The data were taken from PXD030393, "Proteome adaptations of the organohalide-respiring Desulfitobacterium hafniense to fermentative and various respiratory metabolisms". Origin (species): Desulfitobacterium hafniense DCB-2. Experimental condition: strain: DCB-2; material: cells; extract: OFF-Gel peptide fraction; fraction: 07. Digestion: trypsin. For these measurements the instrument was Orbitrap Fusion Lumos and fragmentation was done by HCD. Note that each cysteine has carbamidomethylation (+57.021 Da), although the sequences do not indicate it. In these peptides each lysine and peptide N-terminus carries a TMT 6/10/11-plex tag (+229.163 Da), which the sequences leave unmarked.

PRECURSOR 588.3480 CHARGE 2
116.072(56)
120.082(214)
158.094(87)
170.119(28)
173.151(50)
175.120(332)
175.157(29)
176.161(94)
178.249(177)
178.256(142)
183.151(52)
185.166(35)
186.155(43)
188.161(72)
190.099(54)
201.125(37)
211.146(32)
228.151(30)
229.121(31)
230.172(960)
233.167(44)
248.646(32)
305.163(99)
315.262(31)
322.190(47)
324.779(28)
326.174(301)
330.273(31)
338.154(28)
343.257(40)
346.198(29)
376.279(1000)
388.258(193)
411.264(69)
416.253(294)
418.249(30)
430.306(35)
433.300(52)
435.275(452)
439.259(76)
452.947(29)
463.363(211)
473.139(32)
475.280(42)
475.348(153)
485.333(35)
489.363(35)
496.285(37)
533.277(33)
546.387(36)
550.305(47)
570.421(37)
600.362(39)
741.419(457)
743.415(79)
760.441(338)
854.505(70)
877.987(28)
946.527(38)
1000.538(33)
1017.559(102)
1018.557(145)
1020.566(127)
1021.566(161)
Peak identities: y1 at 175.120, y2 at 322.190, y3 at 435.275, y4 at 550.305, y6 at 760.441, b1 at 416.253, b4 at 741.419, b5 at 854.505, y1-NH3 at 158.094, y2-NH3 at 305.163, y3-NH3 at 418.249, y4-NH3 at 533.277, y6-NH3 at 743.415, a1 at 388.258, internal-PLD at 326.174, internal-PLDL at 439.259, imm(F) at 120.082, cleaved tag at 230.172
Best hit: WPLDLFR
Match confidence: secure, 99%
Molecular formula: C55[13C]4H87N12[15N]O12
Explained intensity: 53%
Bonds covered: 5 of 6
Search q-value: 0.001
Source protein: Alpha-1,4 glucan phosphorylase (Dhaf_3199, B8G1G6)
Residues: 367-373
Protein's organism: Desulfitobacterium hafniense
Neutral mass: 1174.681 Da
Residues whose order the peaks leave open: P2-L3